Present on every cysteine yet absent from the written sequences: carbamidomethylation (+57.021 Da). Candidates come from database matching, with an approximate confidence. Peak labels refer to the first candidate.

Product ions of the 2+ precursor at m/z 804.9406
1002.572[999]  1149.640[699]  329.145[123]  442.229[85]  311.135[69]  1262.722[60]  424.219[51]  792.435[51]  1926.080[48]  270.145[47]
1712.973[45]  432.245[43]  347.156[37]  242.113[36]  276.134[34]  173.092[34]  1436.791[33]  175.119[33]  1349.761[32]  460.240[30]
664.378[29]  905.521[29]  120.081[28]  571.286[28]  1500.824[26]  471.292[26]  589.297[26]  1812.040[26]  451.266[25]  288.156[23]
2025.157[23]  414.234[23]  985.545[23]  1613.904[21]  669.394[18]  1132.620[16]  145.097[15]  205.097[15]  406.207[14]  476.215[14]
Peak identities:
175.12	y1+ +R
451.27	y3+ +YI
664.38	y5+ +NV
792.44	y6+ +Q
905.52	y7+ +L
1002.57	y8+ +P
1149.64	y9+ +F
1262.72	y10+ +I
1349.76	y11+ +S
1436.79	y12+ +S
173.09	b2+ +AT
347.16	b4+ +SS
460.24	b5+ +I
985.55	y8-NH3+
1132.62	y9-NH3+
242.11	b3-H2O+
329.15	b4-H2O+
442.23	b5-H2O+
589.30	b6-H2O+
145.10	a2+
432.25	a5+
270.15	SSI-H2O internal
288.16	SSI internal
471.29	IFPL internal
120.08	immonium F
ID: ATSSIFPLQNVYIR 0.99
Formula: C74H117N19O21 | Share of listed intensity explained: 85% | Bonds covered: 10 of 13 | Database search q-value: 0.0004

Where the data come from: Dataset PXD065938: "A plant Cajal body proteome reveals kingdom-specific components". Biological source: Nicotiana benthamiana. Peptides were produced with trypsin as the protease. Multiply charged fragments may be listed at their singly charged m/z, since the data were charge-deconvoluted.